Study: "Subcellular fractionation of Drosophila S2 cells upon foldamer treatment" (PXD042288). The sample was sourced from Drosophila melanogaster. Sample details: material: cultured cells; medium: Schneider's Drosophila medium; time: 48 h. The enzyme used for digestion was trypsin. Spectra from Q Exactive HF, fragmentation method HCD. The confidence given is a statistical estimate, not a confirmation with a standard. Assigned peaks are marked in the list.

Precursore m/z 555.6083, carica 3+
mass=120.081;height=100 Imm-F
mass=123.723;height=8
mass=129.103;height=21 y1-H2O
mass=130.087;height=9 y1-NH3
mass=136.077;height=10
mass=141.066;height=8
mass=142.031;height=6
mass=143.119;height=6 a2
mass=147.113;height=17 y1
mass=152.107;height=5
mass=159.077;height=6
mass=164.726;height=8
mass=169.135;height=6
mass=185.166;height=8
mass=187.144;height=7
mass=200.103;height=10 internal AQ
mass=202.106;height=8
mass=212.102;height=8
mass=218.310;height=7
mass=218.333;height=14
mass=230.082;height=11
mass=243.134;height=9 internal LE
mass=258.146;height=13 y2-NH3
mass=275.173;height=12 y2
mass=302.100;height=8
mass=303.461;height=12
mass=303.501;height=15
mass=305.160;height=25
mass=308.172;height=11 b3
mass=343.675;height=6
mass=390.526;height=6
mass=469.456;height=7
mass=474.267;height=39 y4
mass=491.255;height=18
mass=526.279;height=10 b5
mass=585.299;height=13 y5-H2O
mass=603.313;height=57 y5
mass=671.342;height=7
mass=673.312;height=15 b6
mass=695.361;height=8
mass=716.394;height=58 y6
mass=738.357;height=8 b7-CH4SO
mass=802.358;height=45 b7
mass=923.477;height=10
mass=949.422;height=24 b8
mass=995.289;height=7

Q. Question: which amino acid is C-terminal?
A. That is lysine (K).

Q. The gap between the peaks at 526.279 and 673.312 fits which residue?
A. Gap of 147.033 observed, consistent with residue mass 147.035 for methionine (M) with oxidation.

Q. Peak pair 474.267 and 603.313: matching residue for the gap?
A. Observed difference: 129.046. Matching residue: glutamate (E). Residue mass: 129.043.

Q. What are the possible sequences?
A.
1. GIHFAM[Oxidation]EFLEAQQK 0.99

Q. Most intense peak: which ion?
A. The ion Imm-F accounts for m/z 120.081: the immonium ion of phenylalanine.

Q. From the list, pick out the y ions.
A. y1, y2, y4, y5 and y6.

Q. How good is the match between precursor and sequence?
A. m/z (calc) = 555.6082; error = +0.1 ppm.

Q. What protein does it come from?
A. Glutamate synthase [NADH] (Glts, M9NFH8), residues 1877 to 1890 (shared; other genes: 1).